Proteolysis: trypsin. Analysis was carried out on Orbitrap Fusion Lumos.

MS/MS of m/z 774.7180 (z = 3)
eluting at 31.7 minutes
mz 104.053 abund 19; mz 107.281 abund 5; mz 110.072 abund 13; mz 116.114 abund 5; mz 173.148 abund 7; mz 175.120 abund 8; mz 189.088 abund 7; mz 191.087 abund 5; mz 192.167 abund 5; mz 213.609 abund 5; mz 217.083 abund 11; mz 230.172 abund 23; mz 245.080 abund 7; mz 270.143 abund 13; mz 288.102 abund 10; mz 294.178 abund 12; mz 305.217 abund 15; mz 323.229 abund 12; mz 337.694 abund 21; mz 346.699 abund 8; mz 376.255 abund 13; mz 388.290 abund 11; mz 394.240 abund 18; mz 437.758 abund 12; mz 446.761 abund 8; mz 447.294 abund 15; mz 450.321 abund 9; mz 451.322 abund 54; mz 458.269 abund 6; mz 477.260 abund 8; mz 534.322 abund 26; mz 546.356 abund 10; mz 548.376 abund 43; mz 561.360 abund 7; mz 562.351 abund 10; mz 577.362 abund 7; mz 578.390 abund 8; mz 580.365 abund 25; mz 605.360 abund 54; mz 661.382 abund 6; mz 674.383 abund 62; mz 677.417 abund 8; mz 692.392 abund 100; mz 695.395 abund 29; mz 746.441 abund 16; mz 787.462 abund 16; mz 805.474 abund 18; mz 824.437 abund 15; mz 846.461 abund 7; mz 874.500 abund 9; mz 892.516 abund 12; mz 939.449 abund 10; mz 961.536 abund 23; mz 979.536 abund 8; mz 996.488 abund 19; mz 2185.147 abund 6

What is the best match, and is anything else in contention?
(tmtpro)-AASASISSMSEGDEDEK(tmtpro) - 99%

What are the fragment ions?
692.392 = b5, 674.383 = b5-H2O, 451.322 = y1, 605.360 = b4, 695.395 = y3, 534.322 = b3, 580.365 = y2, 961.536 = b8-H2O, 104.053 = M immonium, 996.488 = y6, 805.474 = b6, 787.462 = b6-H2O, 824.437 = y4, 447.294 = b2, 305.217 = intact tag, 376.255 = b1, 892.516 = b7, 217.083 = int(SE), 939.449 = y5, 562.351 = y2-H2O, 874.500 = b7-H2O, 979.536 = b8, 189.088 = int(SE-CO), 577.362 = a4, 245.080 = int(DE)

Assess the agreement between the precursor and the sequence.
m/z calculated: 774.7136. Resulting error: +5.7 ppm.

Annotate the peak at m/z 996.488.
The identity of the m/z 996.488 peak is y6: the last 6 residues (GDEDEK), charge 1+.

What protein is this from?
Choline-phosphate cytidylyltransferase B (Pcyt1b, Q811Q9), residues 353 to 369.